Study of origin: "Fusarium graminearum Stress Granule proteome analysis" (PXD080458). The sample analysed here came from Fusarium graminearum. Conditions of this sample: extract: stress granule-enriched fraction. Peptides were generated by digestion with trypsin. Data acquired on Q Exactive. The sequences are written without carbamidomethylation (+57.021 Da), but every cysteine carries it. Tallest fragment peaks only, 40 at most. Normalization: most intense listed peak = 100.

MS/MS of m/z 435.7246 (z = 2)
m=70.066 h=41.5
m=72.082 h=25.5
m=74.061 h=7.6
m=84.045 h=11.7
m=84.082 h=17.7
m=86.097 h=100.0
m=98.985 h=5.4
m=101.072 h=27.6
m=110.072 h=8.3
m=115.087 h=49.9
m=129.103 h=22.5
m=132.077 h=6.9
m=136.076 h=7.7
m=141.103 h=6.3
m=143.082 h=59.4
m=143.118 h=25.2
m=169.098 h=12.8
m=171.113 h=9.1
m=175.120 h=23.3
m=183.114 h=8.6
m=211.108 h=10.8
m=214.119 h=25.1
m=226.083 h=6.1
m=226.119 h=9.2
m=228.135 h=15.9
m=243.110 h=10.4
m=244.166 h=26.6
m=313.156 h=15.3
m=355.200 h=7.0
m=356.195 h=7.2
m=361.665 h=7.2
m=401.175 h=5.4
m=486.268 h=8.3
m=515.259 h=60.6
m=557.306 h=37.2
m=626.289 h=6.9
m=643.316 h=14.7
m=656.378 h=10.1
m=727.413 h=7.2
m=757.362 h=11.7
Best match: INQPQDR - secure
Modifications: none
Elemental formula: C35H59N13O13
Error: -1.0 ppm
Backbone bonds with an ion: 4 of 6
Source protein: fumarate hydratase (FG08712.1, V6RRM0)
Protein positions: 94-100
Precursor neutral mass: 869.435 Da
Order not shown by the fragments: P4-D6
Annotation: 70.066 -> imm(P); 84.045 -> imm(Q-17); 86.097 -> imm(L/I); 101.072 -> imm(Q); 175.120 -> y1; 211.108 -> b2-17; 226.119 -> internal QP; 228.135 -> b2; 243.110 -> internal NQ; 313.156 -> y5-18^2; 356.195 -> b3; 401.175 -> y3-17; 515.259 -> y4; 626.289 -> y5-17; 643.316 -> y5; 757.362 -> y6